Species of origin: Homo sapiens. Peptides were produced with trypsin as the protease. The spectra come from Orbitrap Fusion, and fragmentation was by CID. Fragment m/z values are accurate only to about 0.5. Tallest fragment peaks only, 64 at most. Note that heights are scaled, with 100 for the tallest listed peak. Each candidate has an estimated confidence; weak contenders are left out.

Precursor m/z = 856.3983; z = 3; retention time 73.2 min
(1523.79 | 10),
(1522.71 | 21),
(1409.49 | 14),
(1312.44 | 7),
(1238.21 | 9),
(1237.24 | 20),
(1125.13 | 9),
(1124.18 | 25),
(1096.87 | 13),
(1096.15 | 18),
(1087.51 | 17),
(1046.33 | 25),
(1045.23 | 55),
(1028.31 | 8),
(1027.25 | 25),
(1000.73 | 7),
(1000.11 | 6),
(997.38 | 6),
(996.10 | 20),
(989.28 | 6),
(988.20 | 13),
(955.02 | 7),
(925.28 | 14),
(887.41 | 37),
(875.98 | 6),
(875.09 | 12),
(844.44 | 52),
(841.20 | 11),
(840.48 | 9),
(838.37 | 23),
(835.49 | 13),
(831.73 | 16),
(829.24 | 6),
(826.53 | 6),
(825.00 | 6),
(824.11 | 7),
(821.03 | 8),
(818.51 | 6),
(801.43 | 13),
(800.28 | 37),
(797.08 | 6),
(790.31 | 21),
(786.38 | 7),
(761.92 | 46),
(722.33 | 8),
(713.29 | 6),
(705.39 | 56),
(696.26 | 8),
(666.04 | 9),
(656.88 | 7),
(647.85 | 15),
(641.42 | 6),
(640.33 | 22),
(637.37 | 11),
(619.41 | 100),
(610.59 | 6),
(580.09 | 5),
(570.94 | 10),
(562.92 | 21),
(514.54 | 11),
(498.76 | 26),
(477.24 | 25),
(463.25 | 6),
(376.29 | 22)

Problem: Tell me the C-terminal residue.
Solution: K (lysine).

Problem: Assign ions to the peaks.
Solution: y1+ = 376.29; y3+ = 640.33; y4+ = 800.28; y5+ = 887.41; y6+ = 988.20; y7+ = 1045.23; y10++ = 666.04; y11++ = 722.33; y12++ = 786.38; b4+ = 797.08; b5+ = 925.28; b6+ = 996.10; b6++ = 498.76; b7+ = 1124.18; b8+ = 1237.24; b8++ = 619.41; b9++ = 647.85; b10+ = 1409.49; b10++ = 705.39; b11+ = 1522.71; b11++ = 761.92; b12++ = 790.31; b13++ = 841.20; b17++ = 1096.87; y10-H2O++ = 656.88; y11-H2O++ = 713.29; b10-H2O++ = 696.26; b13-H2O++ = 831.73; b17-H2O++ = 1087.51; y2+ or b2+ = 477.24; y9++ or b3+ = 637.37; y3+ iso1 = 641.42; y4+ iso1 = 801.43; y6+ iso1 = 989.28; y7+ iso1 = 1046.33; b7+ iso1 = 1125.13; b8+ iso1 = 1238.21; b11+ iso1 = 1523.79

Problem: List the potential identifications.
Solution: (tmt)-C(cam)SC(cam)C(cam)QAQLGDIGTSC(cam)YTK(tmt) [confident]

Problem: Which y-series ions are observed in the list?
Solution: y1, y3, y4, y5, y6, y7, y10, y11 and y12.

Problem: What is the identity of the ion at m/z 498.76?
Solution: m/z 498.76 is due to b6++, that is, the first 6 residues (CSCCQA), charge 2+.

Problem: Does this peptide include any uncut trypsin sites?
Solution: The peptide contains none.